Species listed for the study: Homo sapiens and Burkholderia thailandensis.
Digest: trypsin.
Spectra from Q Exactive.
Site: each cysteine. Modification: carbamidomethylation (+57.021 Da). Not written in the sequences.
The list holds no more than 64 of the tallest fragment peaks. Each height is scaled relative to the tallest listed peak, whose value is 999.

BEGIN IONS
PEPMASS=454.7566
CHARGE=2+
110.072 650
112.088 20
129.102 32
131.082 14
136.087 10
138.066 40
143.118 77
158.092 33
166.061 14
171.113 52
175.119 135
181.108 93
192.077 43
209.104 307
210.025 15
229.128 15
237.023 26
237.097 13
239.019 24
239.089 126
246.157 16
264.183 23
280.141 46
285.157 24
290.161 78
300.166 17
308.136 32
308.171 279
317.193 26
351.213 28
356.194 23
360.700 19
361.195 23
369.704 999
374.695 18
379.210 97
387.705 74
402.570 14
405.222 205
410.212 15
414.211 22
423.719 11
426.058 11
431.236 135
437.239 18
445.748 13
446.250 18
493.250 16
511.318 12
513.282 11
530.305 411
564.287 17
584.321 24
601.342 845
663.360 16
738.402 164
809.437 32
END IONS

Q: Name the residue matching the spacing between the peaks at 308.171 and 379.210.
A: Subtraction gives 71.039, which matches the residue mass of alanine (A) (71.037).

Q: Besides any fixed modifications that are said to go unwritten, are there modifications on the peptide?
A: Nope.

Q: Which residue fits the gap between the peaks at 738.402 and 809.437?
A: With a residue mass of 71.037, alanine (A) matches the gap of 71.035.

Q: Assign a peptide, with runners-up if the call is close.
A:
  VAHAVNAAR, probability 0.99

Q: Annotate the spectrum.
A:
110.072,imm(H)
112.088,imm(R-NH3)
143.118,a2
158.092,y1-NH3
171.113,b2
175.119,y1
181.108,int AH-CO
209.104,int AH
229.128,y2-NH3
246.157,y2
280.141,int AHA
285.157,int AVN
290.161,b3-H2O
300.166,y3-NH3
308.171,b3
317.193,y3
351.213,a4
356.194,int AVNA
361.195,b4-H2O
369.704,y7^2
379.210,b4
405.222,y8^2
414.211,y4-NH3
431.236,y4
445.748,precursor-H2O^2
513.282,y5-NH3
530.305,y5
584.321,y6-NH3
601.342,y6
663.360,b7
738.402,y7
809.437,y8

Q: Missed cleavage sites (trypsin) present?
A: No site was missed.

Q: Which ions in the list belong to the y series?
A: y1, y2, y3, y4, y5, y6, y7 and y8.

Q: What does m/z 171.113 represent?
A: The signal at m/z 171.113 is annotated b2: the first 2 residues (VA), charge 1+.

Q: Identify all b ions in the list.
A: b2, b3, b4 and b7.